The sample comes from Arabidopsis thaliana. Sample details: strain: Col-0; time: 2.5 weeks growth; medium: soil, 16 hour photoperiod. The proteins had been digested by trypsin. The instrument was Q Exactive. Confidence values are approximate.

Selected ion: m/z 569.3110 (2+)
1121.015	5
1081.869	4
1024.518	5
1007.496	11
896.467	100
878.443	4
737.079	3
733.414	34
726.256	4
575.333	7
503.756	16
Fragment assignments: y4 = 575.333 | y6 = 733.414 | y7 = 896.467 | y8 = 1024.518 | y7-H2O = 878.443 | y8-NH3 = 1007.496 | y8-H2O^2 = 503.756
Likeliest peptide: IQYGTLC(pam)IR
Assignment confidence: moderate